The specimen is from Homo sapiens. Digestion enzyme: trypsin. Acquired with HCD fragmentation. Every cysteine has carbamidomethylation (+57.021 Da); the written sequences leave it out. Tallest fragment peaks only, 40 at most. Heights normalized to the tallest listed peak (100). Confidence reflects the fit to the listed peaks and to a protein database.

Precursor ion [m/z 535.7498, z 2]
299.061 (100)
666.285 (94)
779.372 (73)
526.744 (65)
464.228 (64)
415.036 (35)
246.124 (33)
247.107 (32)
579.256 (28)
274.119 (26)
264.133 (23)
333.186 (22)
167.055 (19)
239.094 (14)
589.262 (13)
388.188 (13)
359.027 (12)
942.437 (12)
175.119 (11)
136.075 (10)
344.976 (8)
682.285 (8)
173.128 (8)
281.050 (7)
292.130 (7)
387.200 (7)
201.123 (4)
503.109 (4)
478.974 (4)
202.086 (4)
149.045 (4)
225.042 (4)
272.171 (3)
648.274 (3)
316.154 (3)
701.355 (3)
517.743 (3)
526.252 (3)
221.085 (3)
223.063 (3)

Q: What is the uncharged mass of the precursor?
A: Computed: 1069.485 Da. Method: (m/z − 1.00728) × 2.

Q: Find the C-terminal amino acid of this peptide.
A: Arginine [R].

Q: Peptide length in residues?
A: The peptide is 9 residues long.

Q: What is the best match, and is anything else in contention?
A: QYLSN[Deamidated]MGTR, probability 0.99

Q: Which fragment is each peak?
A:
136.08 → Imm-Y
173.13 → LS-28 internal
175.12 → y(1)
201.12 → LS internal
264.13 → a(2)
274.12 → b(2)-18
292.13 → b(2)
333.19 → y(3)
387.20 → b(3)-18
388.19 → b(3)-17
464.23 → y(4)
526.74 → p-18^2
579.26 → y(5)
589.26 → b(5)-18
648.27 → y(6)-18
666.29 → y(6)
779.37 → y(7)
942.44 → y(8)

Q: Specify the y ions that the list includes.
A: y1, y3, y4, y5, y6, y7 and y8.